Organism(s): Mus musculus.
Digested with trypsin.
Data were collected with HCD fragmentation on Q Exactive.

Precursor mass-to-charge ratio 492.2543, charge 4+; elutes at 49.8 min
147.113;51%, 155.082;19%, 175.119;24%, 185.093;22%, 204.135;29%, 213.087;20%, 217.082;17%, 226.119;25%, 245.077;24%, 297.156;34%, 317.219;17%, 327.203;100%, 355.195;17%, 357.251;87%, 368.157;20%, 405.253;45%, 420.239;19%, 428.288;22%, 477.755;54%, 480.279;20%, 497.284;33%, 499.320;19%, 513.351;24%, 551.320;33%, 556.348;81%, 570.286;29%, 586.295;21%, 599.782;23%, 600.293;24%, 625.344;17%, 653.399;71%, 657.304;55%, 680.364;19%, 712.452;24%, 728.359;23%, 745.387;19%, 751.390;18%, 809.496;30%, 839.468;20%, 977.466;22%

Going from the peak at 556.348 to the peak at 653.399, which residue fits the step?
Between the peaks lies a gap of 97.051, matching proline (P), for which the residue mass is 97.053.

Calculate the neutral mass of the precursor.
1964.988 Da, where the mass equals 4 times (m/z − 1.00728).

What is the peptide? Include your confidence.
RKPDQTLDEDDPGAAPLK - 99%

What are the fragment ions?
y1 147.113, PG internal 155.082, PD-CO internal 185.093, PD internal 213.087, DE-CO internal 217.082, PGA internal 226.119, DE internal 245.077, PGAA internal 297.156, y7^2 327.203, y3 357.251, b7^2 420.239, y4 428.288, b8^2 477.755, b4 497.284, y5 499.320, y6 556.348, b5 625.344, y7 653.399, b11^2 657.304, b7 839.468
Looks chimeric with: ETAEAYLGK [z=2] - y2 204.135, y3 317.219, y4 480.279, y5 551.320, y6 680.364